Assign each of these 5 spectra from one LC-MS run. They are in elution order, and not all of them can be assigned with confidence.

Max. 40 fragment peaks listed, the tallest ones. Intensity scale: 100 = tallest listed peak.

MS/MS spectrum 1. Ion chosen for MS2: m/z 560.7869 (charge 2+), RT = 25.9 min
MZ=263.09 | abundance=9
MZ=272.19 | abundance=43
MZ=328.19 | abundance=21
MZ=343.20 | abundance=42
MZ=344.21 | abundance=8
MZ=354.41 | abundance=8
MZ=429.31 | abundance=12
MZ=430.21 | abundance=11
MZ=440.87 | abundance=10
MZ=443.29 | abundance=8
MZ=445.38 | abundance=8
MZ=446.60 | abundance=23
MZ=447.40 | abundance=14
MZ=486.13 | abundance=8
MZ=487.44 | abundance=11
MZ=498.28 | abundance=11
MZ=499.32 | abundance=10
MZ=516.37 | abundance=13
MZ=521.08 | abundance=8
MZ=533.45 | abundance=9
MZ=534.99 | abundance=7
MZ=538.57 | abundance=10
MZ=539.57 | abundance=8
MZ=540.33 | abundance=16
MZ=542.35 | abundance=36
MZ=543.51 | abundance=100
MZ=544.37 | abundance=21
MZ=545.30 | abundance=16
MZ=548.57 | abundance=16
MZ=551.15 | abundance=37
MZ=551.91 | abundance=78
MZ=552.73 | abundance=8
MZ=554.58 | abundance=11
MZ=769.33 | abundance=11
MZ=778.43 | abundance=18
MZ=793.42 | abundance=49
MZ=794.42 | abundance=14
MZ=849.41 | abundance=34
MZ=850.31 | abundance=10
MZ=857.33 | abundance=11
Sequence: N[Deamidated]LVTM[Oxidation]TTAPR [0.98]
Formula: C46H81N13O17S
Error: -0.1 ppm
Protein's organism: Homo sapiens
Matched peaks: parent-H2O++ (551.91); y7+ (793.42); y2+ (272.19); y3+ (343.20); b8+ (849.41); b3+ (328.19); b7+ (778.43); y5+ (545.30); y7+ 13C (794.42); b4+ (429.31); b8+ 13C (850.31)

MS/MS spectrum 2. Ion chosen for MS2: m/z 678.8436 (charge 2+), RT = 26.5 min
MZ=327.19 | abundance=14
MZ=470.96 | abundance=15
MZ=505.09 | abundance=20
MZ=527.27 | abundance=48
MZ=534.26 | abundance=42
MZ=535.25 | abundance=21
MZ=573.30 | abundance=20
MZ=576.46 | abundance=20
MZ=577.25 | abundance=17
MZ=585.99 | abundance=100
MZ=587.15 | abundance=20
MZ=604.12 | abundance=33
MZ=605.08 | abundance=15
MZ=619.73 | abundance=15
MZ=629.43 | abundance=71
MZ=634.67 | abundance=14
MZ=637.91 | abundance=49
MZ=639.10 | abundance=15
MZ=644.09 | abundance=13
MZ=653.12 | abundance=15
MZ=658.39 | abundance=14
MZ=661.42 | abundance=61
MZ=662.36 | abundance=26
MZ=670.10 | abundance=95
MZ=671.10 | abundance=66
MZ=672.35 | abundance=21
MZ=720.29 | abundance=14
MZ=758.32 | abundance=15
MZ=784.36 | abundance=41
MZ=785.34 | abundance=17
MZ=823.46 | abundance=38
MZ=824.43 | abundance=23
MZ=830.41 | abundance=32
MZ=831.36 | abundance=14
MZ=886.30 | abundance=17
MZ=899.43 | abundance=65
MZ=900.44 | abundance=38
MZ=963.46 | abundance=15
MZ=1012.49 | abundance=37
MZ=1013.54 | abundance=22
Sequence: VSSAIDLHGENSK [0.99]
Formula: C56H93N17O22
Error: +3.3 ppm
Protein's organism: Hathewaya histolytica
Matched peaks: y11++ (585.99); parent-H2O++ (670.10); y12++ (629.43); y8+ (899.43); y5+ (534.26); y7+ (784.36); b8+ (823.46); y8+ 13C (900.44); y9+ (1012.49); b8+ 13C (824.43); y9+ 13C (1013.54); b6+ (573.30); y7+ 13C (785.34); b4-H2O+ (327.19); a7+ (658.39)

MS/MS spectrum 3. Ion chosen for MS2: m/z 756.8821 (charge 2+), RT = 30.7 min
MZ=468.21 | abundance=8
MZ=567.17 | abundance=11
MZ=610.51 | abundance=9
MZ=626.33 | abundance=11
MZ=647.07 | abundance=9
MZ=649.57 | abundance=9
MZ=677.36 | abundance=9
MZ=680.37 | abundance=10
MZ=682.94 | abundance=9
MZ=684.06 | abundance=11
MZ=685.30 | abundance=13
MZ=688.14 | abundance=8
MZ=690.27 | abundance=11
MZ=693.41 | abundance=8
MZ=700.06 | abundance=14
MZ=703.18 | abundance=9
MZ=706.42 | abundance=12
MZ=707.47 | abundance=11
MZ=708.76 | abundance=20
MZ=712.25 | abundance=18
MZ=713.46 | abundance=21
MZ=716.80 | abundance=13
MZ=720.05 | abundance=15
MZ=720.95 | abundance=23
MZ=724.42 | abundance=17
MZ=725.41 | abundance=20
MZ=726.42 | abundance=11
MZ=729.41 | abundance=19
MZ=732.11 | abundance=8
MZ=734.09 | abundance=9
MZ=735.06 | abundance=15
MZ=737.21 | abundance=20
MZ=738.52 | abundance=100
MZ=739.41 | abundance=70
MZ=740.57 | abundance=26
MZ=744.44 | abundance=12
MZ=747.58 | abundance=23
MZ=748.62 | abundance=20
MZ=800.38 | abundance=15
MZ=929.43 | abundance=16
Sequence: AAQVTIQ[Deamidated]SSGTFSSK [0.45]; or AAQ[Deamidated]VTIQSSGTFSSK [0.05]; or none of these [0.50]
Too few site-determining ions to place the modification firmly.
Matched peaks, taking the likeliest candidate: b7+ or y7+ (713.46); y9+ (929.43); y8+ or b8+ (800.38); y6+ (626.33); y4+ (468.21)

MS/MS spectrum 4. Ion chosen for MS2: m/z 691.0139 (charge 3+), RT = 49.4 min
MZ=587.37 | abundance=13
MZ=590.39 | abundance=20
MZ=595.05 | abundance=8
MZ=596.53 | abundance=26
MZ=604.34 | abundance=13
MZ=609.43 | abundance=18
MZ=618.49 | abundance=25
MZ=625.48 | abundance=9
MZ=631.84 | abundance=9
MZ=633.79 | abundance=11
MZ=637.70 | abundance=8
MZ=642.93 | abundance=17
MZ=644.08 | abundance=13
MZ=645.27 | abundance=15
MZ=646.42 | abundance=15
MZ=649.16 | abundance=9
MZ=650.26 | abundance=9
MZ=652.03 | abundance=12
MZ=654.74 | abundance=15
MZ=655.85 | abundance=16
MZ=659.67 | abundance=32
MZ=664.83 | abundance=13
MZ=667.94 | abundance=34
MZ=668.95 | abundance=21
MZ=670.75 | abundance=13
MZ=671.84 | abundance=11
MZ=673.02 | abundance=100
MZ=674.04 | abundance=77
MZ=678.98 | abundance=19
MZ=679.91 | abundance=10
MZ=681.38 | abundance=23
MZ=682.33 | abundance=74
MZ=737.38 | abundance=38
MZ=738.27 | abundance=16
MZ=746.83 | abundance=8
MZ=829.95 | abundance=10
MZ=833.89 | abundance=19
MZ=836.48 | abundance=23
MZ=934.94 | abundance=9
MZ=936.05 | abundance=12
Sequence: TTVM[Oxidation]VKN[Deamidated]EDSLVFVQTDK [0.45]; or none of these [0.55]
Matched peaks: y6+ (737.38); b12++ (667.94); b11++ (618.49); y7+ (836.48); y5+ (590.39); y6+ 13C (738.27); y16++ (934.94)

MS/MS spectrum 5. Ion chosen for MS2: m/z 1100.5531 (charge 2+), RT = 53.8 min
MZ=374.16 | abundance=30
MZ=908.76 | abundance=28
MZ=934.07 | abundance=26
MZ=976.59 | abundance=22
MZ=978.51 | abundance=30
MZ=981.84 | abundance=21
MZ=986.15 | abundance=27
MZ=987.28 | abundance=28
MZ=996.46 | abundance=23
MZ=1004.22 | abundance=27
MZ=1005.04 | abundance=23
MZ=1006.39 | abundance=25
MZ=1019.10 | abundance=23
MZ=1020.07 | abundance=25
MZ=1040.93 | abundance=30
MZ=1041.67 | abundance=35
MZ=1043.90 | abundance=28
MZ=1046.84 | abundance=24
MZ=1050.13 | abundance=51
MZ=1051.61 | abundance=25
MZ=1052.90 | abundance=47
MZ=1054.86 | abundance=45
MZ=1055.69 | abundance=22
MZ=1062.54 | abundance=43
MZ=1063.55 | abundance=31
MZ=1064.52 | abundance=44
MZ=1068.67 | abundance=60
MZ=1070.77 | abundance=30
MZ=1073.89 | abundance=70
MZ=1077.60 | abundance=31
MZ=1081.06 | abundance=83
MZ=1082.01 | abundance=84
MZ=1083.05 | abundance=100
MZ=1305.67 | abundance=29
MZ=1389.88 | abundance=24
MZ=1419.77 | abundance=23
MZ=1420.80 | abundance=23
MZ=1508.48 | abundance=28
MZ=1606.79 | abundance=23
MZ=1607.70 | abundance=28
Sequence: VPVAVQGEDTVQ[Deamidated]SLTQ[Deamidated]GDGVAK [0.85]; or none of these [0.15]
Formula: C93H154N24O37
Error: +0.4 ppm
Protein's organism: Homo sapiens
Matched peaks: b11-H2O+ (1077.60); b10-H2O+ (978.51); y4+ (374.16); y13+ (1305.67); y16+ 13C (1607.70); y16+ (1606.79); b10+ (996.46); y10+ (976.59)

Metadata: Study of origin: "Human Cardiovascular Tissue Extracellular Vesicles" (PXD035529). The study characterises the proteome of tissue-entrapped extracellular vesicles from human cardiovascular tissues to understand their role in vascular and valvular calcification. Vesicles were isolated from carotid arteries (endarterectomy tissue) and aortic valves, both normal and diseased, by enzymatic digestion, serial ultracentrifugation and density-gradient separation. Recorded for this sample: organism: Homo sapiens; material: carotid artery tissue extracellular vesicles. Proteins were proteolysed with trypsin. Fragment spectra were generated by CID and measured on Orbitrap Fusion Lumos. Expect fragment mass errors of up to 0.5 m/z.